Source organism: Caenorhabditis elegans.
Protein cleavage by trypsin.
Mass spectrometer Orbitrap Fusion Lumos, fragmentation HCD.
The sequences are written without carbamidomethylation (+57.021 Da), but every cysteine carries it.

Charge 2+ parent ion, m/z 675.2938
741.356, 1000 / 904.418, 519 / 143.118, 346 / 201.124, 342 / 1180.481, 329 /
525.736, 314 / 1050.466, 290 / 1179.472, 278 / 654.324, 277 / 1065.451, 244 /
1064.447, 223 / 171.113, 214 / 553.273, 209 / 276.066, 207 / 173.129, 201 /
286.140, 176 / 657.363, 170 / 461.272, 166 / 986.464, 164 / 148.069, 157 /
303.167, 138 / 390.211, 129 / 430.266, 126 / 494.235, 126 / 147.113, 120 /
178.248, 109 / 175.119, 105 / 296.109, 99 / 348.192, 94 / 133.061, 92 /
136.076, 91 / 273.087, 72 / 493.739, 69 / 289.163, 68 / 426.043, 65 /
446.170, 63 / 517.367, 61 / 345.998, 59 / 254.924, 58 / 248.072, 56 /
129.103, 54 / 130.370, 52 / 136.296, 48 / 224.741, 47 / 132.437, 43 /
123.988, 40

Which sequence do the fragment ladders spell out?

Precursor: m/z 675.2938; charge: 2+; neutral mass: 1348.573 Da.

Beginning at water plus a proton (19.018), read the y ions from the C-terminus:
y1 175.119: +156.101 = R
y2 289.163: +114.044 = N
y3 390.211: +101.048 = T
y4 553.273: +163.062 = Y
y5 654.324: +101.051 = T
y6 741.356: +87.032 = S
y7 904.418: +163.062 = Y
y8 1064.447: +160.029 = C(+57.02)
y9 1179.472: +115.025 = D
From the last y ion to the intact peptide (MH+): 170.11 = maybe A + V, or G + L/I; order not shown

The b ladder begins at 1.007 (a proton) and is read from the N-terminus:
b2 171.113: +170.106 = maybe A + V, or G + L/I; order not shown
b3 286.140: +115.027 = D
b4 446.170: +160.030 = C(+57.02)

From these steps alone: <170.106>DCYSTYTNR.

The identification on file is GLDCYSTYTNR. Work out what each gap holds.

170.106 = GL (calculated 170.106)
The peptide's calculated mass is 1348.572 Da.

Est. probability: 0.99
Fragment assignments:
* 175.119 = y1
* 289.163 = y2
* 390.211 = y3
* 553.273 = y4
* 654.324 = y5
* 741.356 = y6
* 904.418 = y7
* 1064.447 = y8
* 1179.472 = y9
* 171.113 = b2
* 286.140 = b3
* 446.170 = b4
* 143.118 = a2
* 248.072 = int DC-CO
* 276.066 = int DC
* 136.076 = imm(Y)
* 1065.451 = y8 isotope
* 1180.481 = y9 isotope